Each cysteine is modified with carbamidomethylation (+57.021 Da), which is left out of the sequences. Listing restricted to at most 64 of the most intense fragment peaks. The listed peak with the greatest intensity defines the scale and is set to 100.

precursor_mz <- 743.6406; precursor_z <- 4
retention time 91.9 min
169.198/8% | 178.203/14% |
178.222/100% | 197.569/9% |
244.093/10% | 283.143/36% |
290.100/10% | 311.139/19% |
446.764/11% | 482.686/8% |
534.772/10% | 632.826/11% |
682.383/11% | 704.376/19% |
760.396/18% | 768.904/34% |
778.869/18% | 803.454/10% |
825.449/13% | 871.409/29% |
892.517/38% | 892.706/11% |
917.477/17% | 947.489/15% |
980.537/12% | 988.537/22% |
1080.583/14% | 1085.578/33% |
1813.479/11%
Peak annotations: 682.38 (y5), 892.52 (y7), 446.76 (y7++), 1080.58 (y9), 768.90 (y14++), 825.45 (y15++), 311.14 (b2), 980.54 (b8), 760.40 (y14-NH3++), 283.14 (a2)
First choice: FYISK[GG]GAVVDQLGGDLNSTPLHWAIR
Confidence: 90%
Alternative assignments: none found
Formula: C135H207N37O39; Theoretical neutral mass: 2970.5352 Da; Bonds covered: 7 of 25; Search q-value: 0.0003; Species: Homo sapiens; Neutral mass: 2970.533 Da; Order taken from the database: F1-Y2, I3-V8, V9-Q11, G13-N17, S18-T19, P20-L21, H22-R26

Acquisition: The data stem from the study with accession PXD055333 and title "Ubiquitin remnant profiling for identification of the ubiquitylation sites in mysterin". The sample material stems from Homo sapiens. Sample details: strain: HEK293T; material: cells; genotype: mysterin RING finger and ATPase mutant (H4014N/K2426A/K2775A) overexpression; extract: K-ε-GG ubiquitin remnant peptide enrichment. Proteins were digested with trypsin. Measured on Orbitrap Fusion Lumos (HCD).